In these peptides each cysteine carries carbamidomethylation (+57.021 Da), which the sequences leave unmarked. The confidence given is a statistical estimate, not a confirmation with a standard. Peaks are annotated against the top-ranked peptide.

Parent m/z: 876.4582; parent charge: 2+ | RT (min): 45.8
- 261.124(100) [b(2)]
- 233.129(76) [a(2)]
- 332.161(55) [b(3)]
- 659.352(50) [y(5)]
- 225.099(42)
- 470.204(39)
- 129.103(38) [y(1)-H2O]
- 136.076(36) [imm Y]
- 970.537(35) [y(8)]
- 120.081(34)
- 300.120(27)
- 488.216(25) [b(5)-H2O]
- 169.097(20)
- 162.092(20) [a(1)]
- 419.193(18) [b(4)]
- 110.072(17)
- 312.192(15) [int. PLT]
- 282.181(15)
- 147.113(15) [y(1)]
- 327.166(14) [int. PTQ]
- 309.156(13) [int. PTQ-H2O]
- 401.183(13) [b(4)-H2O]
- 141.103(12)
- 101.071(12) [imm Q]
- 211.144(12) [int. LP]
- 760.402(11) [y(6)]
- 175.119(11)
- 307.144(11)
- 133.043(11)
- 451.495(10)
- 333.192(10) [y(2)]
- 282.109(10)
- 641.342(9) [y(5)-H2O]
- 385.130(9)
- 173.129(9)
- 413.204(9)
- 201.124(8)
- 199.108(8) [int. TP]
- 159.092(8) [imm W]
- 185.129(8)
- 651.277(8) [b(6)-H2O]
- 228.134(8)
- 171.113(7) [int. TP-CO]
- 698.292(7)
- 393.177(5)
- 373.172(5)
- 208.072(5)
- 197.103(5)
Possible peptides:
- (+26)-YAASSYLPLTPTQWK - 90%
Mods: an acetaldehyde adduct on the N-terminus; Precursor error: +5.0 ppm; Explained intensity: 64%; Bond coverage: 8 of 14; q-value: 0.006; Protein: Immmunoglobulin lambda light chain variable region (IGL, A0A0A1E487); Measured neutral mass: 1750.902 Da

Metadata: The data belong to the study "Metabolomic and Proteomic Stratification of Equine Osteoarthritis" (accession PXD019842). Sample from Equus caballus. Sample conditions: material: synovial fluid; extract: native (no depletion). Digestion enzyme: trypsin. These spectra were measured on Q Exactive.